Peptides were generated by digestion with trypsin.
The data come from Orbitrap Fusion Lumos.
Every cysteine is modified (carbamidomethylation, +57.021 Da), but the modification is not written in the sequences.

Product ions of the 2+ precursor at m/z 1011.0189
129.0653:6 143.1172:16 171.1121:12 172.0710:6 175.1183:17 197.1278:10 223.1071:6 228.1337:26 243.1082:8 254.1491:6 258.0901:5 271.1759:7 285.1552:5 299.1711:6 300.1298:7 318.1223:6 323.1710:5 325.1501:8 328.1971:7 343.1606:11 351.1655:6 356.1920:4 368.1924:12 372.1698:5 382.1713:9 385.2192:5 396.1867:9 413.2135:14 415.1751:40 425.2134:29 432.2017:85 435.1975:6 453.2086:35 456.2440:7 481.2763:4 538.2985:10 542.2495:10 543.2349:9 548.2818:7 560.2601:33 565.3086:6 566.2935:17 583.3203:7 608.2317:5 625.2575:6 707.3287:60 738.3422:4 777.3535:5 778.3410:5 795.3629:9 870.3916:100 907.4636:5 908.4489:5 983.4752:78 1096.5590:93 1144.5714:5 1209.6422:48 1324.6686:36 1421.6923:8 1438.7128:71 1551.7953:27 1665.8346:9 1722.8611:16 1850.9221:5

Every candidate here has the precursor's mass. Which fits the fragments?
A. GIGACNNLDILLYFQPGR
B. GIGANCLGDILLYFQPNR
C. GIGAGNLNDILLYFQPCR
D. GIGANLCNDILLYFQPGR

Option C.

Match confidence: 0.99
Fragment assignments:
- y6, 870.3916
- y8, 1096.5590
- y3, 432.2017
- y7, 983.4752
- y11, 1438.7128
- y5, 707.3287
- y9, 1209.6422
- y3-NH3, 415.1751
- y10, 1324.6686
- b6-NH3, 453.2086
- y4, 560.2601
- y12, 1551.7953
- b3, 228.1337
- y1, 175.1183
- b7-NH3, 566.2935
- a2, 143.1172
- y14, 1722.8611
- b2, 171.1121
- int(LND), 343.1606
- y4-H2O, 542.2495
- b9-NH3, 795.3629
- y4-NH3, 543.2349
- y13, 1665.8346
- y11-NH3, 1421.6923
- int(AGN), 243.1082
- a4, 271.1759
- a5, 328.1971
- b7, 583.3203
- int(GAGN), 300.1298
- int(LNDI), 456.2440
- int(GN), 172.0710
- b4, 299.1711
- b7-H2O, 565.3086
- int(GA), 129.0653
- y2-NH3, 318.1223
- int(GNL), 285.1552
- b10-H2O, 907.4636
- y16, 1850.9221
- b10-NH3, 908.4489
- int(PC), 258.0901
- b5, 356.1920